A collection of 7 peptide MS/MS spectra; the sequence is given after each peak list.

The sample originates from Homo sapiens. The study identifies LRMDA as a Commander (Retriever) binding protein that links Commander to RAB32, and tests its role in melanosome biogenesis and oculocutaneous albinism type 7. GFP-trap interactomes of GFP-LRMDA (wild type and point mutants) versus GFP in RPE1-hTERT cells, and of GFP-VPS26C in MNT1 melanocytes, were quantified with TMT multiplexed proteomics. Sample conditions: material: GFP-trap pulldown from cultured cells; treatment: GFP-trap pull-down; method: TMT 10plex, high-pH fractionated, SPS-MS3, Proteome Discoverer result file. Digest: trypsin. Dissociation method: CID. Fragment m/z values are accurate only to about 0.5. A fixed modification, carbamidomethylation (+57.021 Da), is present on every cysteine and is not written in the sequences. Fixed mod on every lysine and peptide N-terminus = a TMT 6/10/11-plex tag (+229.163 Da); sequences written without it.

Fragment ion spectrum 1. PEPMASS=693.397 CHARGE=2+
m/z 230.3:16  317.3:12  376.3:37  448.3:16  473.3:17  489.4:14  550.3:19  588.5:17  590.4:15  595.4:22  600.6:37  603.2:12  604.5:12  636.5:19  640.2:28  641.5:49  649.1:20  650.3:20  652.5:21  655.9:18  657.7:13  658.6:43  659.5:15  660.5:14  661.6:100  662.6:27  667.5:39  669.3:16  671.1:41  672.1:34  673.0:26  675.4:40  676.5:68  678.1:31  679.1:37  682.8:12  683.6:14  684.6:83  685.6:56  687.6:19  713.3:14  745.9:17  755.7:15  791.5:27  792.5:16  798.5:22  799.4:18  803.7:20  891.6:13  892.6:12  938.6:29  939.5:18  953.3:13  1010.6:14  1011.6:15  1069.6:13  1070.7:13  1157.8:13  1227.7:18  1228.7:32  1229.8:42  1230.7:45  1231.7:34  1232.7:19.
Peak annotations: 376.3 y1 | 489.4 y2 | 603.2 y3 | 791.5 y5 | 938.6 y6 | 1069.6 y7 | 317.3 b1 | 448.3 b2 | 595.4 b3 | 1010.6 b7 | 684.6 parent-H2O²⁺ | 792.5 y5 13C | 939.5 y6 13C
Sequence: SMFTSNLK (0.98)
Explained intensity: 19%

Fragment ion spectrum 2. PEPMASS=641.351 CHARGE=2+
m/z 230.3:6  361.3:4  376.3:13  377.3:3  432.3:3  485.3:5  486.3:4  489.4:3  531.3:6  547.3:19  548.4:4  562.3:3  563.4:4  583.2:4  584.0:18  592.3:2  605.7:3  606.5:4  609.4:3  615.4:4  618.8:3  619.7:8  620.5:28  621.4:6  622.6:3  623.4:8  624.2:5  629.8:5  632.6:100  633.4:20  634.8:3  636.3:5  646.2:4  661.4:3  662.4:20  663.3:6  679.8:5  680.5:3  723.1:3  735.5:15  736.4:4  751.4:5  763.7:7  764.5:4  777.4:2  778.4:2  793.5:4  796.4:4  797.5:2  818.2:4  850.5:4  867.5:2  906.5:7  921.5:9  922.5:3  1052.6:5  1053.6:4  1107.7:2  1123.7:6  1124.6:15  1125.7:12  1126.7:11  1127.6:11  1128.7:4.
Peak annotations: 376.3 y1 | 489.4 y2 | 620.5 y3 | 735.5 y4 | 850.5 y5 | 921.5 y6 | 361.3 b1 | 432.3 b2 | 547.3 b3 | 662.4 b4 | 793.5 b5 | 906.5 b6 | 632.6 parent-H2O²⁺ | 377.3 y1 13C | 548.4 b3 13C | 621.4 y3 13C | 663.3 b4 13C | 736.4 y4 13C | 922.5 y6 13C
Sequence: MADDMLK (0.99)
Explained intensity: 51%

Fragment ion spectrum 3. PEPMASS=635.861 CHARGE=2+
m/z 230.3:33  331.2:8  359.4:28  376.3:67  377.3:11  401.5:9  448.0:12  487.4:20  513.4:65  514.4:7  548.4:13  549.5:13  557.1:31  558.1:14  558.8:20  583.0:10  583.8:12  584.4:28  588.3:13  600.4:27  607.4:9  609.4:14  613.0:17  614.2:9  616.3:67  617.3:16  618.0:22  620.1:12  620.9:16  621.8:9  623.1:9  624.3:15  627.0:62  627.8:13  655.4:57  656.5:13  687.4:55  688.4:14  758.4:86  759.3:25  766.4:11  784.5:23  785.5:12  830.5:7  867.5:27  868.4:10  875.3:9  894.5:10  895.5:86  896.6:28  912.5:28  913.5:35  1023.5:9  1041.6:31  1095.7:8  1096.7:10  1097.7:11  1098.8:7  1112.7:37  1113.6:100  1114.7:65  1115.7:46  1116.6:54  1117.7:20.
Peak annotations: 376.3 y1 | 513.4 y2 | 584.4 y3 | 655.4 y4 | 784.5 y5 | 912.5 y6 | 487.4 b2 | 616.3 b3 | 687.4 b4 | 758.4 b5 | 895.5 b6 | 894.5 y6-H2O | 331.2 a1 | 588.3 a3 | 867.5 a6 | 359.4 b1 or y1-NH3 | 627.0 parent-H2O²⁺ | 377.3 y1 13C | 514.4 y2 13C | 617.3 b3 13C | 656.5 y4 13C | 688.4 b4 13C | 759.3 b5 13C | 785.5 y5 13C | 896.6 b6 13C
Sequence: EQEAAHK (0.99)
Explained intensity: 51%

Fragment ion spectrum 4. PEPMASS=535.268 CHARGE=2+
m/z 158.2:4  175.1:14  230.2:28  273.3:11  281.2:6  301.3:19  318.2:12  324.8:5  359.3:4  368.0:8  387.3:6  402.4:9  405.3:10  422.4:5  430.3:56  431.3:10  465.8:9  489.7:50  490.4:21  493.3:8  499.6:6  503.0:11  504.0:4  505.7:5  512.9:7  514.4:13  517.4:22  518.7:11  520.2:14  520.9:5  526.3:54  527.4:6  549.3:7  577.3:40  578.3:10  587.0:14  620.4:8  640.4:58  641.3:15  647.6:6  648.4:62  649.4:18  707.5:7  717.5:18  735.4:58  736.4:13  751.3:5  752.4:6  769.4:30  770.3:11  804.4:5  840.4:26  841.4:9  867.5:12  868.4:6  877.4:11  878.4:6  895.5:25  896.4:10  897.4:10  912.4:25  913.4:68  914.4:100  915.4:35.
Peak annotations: 175.1 y1 | 422.4 y3 | 493.3 y4 | 640.4 y5 | 769.4 y6 | 301.3 b1 | 430.3 b2 | 577.3 b3 | 648.4 b4 | 735.4 b5 | 895.5 b6 | 158.2 y1-NH3 | 318.2 y2-NH3 | 405.3 y3-NH3 | 751.3 y6-H2O | 752.4 y6-NH3 | 717.5 b5-H2O | 877.4 b6-H2O | 273.3 a1 | 402.4 a2 | 549.3 a3 | 620.4 a4 | 707.5 a5 | 867.5 a6 | 526.3 parent-H2O²⁺ | 431.3 b2 13C | 578.3 b3 13C | 641.3 y5 13C | 649.4 b4 13C | 736.4 b5 13C | 770.3 y6 13C | 878.4 b6-H2O 13C | 896.4 b6 13C
Sequence: AEFASCR (0.99)
Explained intensity: 54%

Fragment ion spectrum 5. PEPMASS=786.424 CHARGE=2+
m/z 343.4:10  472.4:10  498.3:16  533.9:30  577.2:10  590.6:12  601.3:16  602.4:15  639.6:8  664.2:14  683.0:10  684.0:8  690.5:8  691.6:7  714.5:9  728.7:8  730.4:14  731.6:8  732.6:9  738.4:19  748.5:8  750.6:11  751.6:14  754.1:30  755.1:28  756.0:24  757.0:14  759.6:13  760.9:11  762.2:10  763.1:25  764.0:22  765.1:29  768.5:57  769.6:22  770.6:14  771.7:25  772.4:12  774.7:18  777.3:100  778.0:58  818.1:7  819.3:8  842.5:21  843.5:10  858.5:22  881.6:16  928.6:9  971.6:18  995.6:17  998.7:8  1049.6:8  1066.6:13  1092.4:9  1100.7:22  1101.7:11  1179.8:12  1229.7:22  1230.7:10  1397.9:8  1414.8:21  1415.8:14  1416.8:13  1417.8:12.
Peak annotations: 714.5 y6 | 842.5 y7 | 971.6 y8 | 1100.7 y9 | 1229.7 y10 | 343.4 b1 | 472.4 b2 | 601.3 b3 | 730.4 b4 | 858.5 b5 | 995.6 b6 | 1066.6 b7 | 533.9 b7²⁺ | 1179.8 b8 | 1397.9 b10 | 1049.6 b7-NH3 | 690.5 b10-H2O²⁺ | 777.3 parent-H2O²⁺ | 731.6 b4 13C | 843.5 y7 13C | 1101.7 y9 13C | 1230.7 y10 13C
Sequence: LEEEQHALFAR (0.99)
Explained intensity: 36%

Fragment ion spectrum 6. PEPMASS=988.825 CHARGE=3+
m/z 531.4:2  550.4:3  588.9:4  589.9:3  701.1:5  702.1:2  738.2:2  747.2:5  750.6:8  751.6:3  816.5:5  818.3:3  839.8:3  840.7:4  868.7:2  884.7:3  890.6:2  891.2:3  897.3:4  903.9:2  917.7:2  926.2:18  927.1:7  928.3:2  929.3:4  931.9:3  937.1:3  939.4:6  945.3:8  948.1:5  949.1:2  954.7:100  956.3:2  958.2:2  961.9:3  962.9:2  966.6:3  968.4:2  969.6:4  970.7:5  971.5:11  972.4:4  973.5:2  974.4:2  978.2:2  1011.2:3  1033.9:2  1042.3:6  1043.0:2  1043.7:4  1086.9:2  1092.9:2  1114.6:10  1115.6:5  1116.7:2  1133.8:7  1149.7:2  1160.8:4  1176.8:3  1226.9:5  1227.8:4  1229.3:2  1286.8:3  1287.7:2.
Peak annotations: 1114.6 y7 | 926.2 b13²⁺ | 1115.6 y7 13C
Sequence: KMDIDDGTSAWGDPNSYNYK (0.90)
Explained intensity: 10%

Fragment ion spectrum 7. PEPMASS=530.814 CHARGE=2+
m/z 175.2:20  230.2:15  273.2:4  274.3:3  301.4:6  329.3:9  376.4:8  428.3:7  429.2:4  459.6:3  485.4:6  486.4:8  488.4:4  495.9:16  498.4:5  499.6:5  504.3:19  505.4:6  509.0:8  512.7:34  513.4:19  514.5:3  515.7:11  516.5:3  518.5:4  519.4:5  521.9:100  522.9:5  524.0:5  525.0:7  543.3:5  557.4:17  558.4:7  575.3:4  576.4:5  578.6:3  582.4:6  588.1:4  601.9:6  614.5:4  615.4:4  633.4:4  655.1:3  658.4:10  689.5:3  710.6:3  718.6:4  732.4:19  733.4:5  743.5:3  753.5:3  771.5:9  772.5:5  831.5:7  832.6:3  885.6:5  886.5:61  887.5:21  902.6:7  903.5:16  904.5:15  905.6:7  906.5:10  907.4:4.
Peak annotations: 175.2 y1 | 504.3 y4 | 633.4 y5 | 732.4 y6 | 329.3 b1 | 428.3 b2 | 557.4 b3 | 658.4 b4 | 771.5 b5 | 886.5 b6 | 273.2 y2-NH3 | 486.4 y4-H2O | 753.5 b5-H2O | 743.5 a5 | 521.9 parent-H2O²⁺ | 505.4 y4 13C | 558.4 b3 13C | 733.4 y6 13C | 772.5 b5 13C | 887.5 b6 13C
Sequence: VVETLDR (0.98)
Explained intensity: 52%